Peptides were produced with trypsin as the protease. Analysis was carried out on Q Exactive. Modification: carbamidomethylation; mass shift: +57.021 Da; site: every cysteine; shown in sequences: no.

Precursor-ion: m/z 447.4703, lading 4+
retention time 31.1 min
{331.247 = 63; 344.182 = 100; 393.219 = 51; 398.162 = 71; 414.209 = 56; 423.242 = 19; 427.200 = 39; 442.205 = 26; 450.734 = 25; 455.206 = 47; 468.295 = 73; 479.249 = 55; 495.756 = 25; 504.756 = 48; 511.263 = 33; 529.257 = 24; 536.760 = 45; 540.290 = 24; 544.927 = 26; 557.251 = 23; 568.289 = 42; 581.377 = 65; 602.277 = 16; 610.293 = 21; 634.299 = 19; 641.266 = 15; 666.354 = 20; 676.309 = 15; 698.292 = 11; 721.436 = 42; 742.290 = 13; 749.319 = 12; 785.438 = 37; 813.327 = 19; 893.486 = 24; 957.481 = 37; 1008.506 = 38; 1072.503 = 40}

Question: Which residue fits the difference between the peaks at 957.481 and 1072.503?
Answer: Between the peaks lies a gap of 115.022, matching aspartate (D), for which the residue mass is 115.027.

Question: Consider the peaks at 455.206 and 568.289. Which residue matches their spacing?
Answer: That is a gap of 113.083, so it matches leucine or isoleucine (L/I) (residue mass 113.084).

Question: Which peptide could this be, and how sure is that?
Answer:
  GPYHLFDGDGM[Oxidation]LHAIK (confidence 99%)

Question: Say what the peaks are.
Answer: y7 2+ at 393.219, y8 2+ at 450.734, b4 at 455.206, y4 at 468.295, y9 2+ at 479.249, y10-CH4SO 2+ at 504.756, PYHL internal at 511.263, y10 2+ at 536.760, a5 at 540.290, y14 3+ at 544.927, b5 at 568.289, y5 at 581.377, y11 2+ at 610.293, y7-CH4SO at 721.436, y7 at 785.438, y9-CH4SO at 893.486, y9 at 957.481, y10-CH4SO at 1008.506, y10 at 1072.503

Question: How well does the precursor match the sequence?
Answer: By calculation the m/z is 447.4700, which means an error of +0.7 ppm.

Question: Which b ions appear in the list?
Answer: b4 and b5.